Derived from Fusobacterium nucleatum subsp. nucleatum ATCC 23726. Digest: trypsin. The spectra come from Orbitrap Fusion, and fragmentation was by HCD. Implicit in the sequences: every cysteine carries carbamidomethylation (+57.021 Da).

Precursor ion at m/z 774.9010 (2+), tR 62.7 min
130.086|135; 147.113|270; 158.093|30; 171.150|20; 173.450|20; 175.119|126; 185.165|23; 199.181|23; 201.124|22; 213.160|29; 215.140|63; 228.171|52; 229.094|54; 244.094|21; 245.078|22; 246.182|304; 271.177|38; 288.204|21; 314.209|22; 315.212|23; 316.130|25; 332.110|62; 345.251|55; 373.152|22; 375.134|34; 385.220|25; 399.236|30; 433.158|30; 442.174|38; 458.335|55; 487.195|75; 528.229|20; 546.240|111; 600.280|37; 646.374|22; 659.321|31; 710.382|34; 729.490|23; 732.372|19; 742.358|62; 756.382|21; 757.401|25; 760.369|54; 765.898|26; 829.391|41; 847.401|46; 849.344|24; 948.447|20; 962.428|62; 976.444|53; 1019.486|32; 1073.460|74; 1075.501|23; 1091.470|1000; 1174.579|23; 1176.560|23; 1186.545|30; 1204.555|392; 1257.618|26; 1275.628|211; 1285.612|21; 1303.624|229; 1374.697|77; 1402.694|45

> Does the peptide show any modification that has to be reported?
No reportable modification.

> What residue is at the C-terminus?
Lysine [K].

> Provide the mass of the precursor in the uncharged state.
(m/z − 1.00728) × 2 = 1547.787 Da.

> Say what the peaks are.
y1 +K at 147.113 | y2 +V at 246.182 | y3 +V at 345.251 | y4 +L at 458.335 | y12++ at 710.382 | b3 +EIR at 399.236 | b5 +EM at 659.321 | b6 +T at 760.369 | b7 +S at 847.401 | b8 +E at 976.444 | b9 +D at 1091.470 | b9++ at 546.240 | b10 +L at 1204.555 | b11 +V at 1303.624 | b12 +V at 1402.694 | y1-NH3 at 130.086 | y2-H2O at 228.171 | b6-H2O at 742.358 | b7-H2O at 829.391 | b9-H2O at 1073.460 | b10-H2O at 1186.545 | b11-H2O at 1285.612 | a2 at 215.140 | a6 at 732.372 | a8 at 948.447 | a10 at 1176.560 | a11 at 1275.628 | a12 at 1374.697 | precursor-H2O++ at 765.898 | internal LV-CO at 185.165 | internal LV at 213.160 | internal ED at 245.078 | internal SED at 332.110 | internal TSED at 433.158

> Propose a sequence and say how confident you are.
EIREMTSEDLVVK - 0.99

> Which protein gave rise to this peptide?
Large ribosomal subunit protein uL29 (rpmC, Q8RIG3), residues 5 to 17.

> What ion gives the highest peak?
At m/z 1091.470 the ion is b9, which denotes the first 9 residues (EIREMTSED), charge 1+.

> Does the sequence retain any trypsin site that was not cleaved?
Yes: after R3 (1 in all).

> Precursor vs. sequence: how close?
+0.6 ppm, based on a calculated m/z of 774.9005.